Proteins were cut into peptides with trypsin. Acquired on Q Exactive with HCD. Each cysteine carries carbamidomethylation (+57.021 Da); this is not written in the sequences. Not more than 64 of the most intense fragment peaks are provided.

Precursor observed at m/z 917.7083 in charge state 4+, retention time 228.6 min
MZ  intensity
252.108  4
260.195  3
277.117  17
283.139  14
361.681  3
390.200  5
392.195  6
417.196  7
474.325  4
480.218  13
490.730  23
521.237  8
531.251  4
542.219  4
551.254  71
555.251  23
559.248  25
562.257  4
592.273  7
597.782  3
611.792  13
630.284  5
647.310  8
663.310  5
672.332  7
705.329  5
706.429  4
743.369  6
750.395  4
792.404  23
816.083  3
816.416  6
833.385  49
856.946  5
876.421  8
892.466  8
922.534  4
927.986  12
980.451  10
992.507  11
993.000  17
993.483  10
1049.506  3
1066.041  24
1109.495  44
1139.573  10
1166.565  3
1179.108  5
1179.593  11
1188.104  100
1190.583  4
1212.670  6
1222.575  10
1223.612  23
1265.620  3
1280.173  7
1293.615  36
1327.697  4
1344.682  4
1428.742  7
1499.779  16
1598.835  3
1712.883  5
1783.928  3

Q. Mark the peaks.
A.
y2 +LK	260.20
y12	1428.74
y13 +A	1499.78
y13²⁺	750.40
y14 +V	1598.84
y15 +N	1712.88
y15²⁺	856.95
y16 +A	1783.93
y16²⁺	892.47
y17²⁺ +A	927.99
y18²⁺ +E	992.51
y19²⁺ +F	1066.04
y20²⁺ +F	1139.57
y21²⁺ +P	1188.10
y21³⁺	792.40
y22²⁺ +A	1223.61
y22³⁺	816.08
y24²⁺ +EI	1344.68
b2 +HN	252.11
b4 +EV	480.22
b5 +A	551.25
b7 +PG	705.33
b8 +Q	833.39
b8²⁺	417.20
b9 +F	980.45
b9²⁺	490.73
b10 +E	1109.50
b10²⁺	555.25
b11 +I	1222.58
b11²⁺	611.79
b12 +A	1293.62
b12²⁺	647.31
y21-NH3²⁺	1179.59
a12	1265.62
internal FE	277.12
internal PGQ	283.14
internal FEI	390.20
internal PFF	392.20
internal PFFE	521.24
internal PGQFE	559.25
internal PFFEA	592.27
internal PFFEAA	663.31
internal PGQFEI	672.33
y22³⁺+i	816.42

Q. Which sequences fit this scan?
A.
#1 HNEVAPGQFEIAPFFEAANVASDHQQLIM(ox)TVLK (secure, 99%)

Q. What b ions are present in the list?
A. b2, b4, b5, b7, b8, b9, b10, b11 and b12.